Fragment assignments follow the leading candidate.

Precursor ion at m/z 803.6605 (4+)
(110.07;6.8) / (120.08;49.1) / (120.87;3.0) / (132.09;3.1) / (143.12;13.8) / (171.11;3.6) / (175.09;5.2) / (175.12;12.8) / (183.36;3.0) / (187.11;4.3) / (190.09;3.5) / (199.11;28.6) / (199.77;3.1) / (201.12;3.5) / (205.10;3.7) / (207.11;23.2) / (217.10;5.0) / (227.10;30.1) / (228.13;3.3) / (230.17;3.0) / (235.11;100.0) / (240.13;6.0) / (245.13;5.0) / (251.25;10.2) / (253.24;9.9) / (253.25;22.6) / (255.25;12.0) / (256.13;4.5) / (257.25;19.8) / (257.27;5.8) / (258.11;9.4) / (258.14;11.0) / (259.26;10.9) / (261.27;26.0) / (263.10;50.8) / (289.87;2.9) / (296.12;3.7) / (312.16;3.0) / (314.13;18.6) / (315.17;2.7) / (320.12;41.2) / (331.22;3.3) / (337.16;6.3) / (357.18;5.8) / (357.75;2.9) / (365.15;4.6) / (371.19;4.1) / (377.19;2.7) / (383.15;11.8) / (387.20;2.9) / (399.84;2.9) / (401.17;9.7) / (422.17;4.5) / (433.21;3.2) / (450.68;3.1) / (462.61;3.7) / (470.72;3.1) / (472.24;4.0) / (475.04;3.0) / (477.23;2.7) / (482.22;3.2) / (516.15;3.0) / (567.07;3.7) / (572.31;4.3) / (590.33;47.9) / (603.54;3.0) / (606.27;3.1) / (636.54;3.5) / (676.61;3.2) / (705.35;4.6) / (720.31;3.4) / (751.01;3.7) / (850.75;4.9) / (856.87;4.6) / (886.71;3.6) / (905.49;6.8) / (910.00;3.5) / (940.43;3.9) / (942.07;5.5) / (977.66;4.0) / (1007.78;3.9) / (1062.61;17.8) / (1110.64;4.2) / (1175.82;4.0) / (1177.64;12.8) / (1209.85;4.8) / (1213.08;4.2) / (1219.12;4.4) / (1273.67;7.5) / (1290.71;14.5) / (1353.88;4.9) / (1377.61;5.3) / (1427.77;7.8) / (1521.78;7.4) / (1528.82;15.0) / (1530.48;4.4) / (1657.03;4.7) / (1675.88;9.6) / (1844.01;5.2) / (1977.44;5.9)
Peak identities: a2 = 235.11, b2 = 263.10, imm F = 120.08, y6 = 590.33, b3 = 320.12, int(PE) = 227.10, int(PE-28) = 199.11, int(PES) = 314.13, y8 = 1062.61, y12 = 1528.82, y10 = 1290.71, int(GL-28) = 143.12, y1 = 175.12, y9 = 1177.64, int(GLS) = 258.14, int(PESS) = 401.17, y13 = 1675.88, int(QE) = 258.11, y11 = 1427.77, imm H = 110.07, int(GLS-18) = 240.13, int(VQE) = 357.18, int(FP) = 245.13, y7 = 705.35, y6-18 = 572.31, int(SV) = 187.11, int(QEL) = 371.19, int(PES-18) = 296.12, int(FG) = 205.10, int(GL) = 171.11, int(LS) = 201.12, int(VQ) = 228.13, b4 = 433.21, cleaved tag = 230.17, int(SVQ) = 315.17
What it could be:
  DFGLSFPESSVQELFTHIDK(+229.16)DGSGTIR - highly likely, 90%
Formula: C140[13C]4H220N35[15N]O47 | Monoisotopic mass: 3210.6036 Da | Share of listed intensity explained: 60% | Backbone bonds with an ion: 12 of 26 | Protein match: EF-hand domain-containing protein (MGAL_10B017415, A0A8B6ELY9) | Location: 24-50 | Organism: Mytilus galloprovincialis | Neutral mass: 3210.613 Da | Stretches of unproven order: D1-F2, S5-L14, G22-I26

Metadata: Organism: Mytilus galloprovincialis. Conditions of this sample: run type: fraction series; material: hemocytes; tmt mix: 5 control and 5 Vibrio splendidus infected pools; fraction: high pH fraction 5. Proteins were subjected to digestion with trypsin. The measurements were made on LTQ Orbitrap Elite.